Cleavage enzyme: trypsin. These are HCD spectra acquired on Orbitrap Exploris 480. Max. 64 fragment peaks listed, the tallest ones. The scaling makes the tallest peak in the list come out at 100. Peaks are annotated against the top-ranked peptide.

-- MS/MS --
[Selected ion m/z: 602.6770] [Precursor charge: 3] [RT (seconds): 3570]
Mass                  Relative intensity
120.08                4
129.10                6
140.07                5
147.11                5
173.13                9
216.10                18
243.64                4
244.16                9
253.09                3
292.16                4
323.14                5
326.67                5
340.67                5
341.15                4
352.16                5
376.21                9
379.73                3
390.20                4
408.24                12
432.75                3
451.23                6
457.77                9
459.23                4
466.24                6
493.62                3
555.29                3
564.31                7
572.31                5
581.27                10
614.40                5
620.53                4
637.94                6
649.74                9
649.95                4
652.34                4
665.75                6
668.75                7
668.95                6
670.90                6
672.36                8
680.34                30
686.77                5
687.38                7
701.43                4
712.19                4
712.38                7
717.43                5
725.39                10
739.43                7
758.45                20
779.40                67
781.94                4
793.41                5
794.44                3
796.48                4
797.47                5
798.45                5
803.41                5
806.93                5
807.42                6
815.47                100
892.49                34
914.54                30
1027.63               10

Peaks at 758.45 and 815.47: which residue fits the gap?
Delta = 57.02; match: glycine (G) (residue mass 57.02).

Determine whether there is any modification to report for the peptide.
Negative.

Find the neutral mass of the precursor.
Multiplying (m/z − 1.00728) by 3 gives a neutral mass of 1805.009 Da.

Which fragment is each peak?
815.47: y8, 779.40: b7, 892.49: b8, 680.34: b6, 914.54: y9, 758.45: y7, 216.10: b2, 408.24: y8++, 725.39: b14++, 581.27: b5, 1027.63: y10, 244.16: y2, 457.77: y9++, 739.43: y14++, 466.24: b4, 129.10: y1-H2O, 670.90: y13++, 451.23: int(HDVV), 352.16: int(HDV), 147.11: y1, 340.67: b6++, 798.45: y8-NH3, 614.40: y5, 797.47: y8-H2O, 652.34: a6, 701.43: y6, 390.20: b7++, 781.94: b15++, 253.09: int(HD), 379.73: y7++

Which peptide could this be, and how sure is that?
SQIHDVVLVGGSTRIPK
Assignment confidence: firm

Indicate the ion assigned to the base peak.
The annotation at m/z 815.47 is y8, which stands for the last 8 residues (GGSTRIPK), charge 1+.